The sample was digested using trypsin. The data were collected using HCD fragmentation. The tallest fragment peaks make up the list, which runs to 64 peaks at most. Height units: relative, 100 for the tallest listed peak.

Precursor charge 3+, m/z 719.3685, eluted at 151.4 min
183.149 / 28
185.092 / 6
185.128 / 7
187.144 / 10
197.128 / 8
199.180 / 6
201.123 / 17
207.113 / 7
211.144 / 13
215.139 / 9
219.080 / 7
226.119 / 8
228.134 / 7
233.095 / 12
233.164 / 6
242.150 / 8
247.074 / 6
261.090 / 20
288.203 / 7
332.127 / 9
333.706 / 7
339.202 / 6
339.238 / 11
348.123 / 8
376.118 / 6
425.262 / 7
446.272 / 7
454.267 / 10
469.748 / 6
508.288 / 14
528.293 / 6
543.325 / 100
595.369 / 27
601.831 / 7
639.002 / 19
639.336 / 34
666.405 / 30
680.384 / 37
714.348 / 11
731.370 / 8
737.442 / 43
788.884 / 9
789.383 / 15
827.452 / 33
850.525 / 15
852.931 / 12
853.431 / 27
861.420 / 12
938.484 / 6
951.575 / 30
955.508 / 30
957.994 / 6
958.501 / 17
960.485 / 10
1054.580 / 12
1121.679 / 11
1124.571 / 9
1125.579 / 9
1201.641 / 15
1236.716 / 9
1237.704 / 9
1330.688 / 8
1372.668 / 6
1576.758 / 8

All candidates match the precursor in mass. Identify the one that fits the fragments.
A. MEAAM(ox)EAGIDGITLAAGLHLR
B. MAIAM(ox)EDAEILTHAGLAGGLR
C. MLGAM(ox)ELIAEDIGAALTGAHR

The peptide is MEAAM(ox)EAGIDGITLAAGLHLR (A).

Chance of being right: 0.98
Assignments: y7 = 737.442; y9 = 951.575; y6 = 666.405; y5 = 595.369; b2 = 261.090; y8 = 850.525; a2 = 233.095; y11 = 1121.679; b3 = 332.127; y12 = 1236.716; AGI internal = 242.150; AM(ox)E internal = 348.123; y3 = 425.262; y2 = 288.203; y6 2+ = 333.706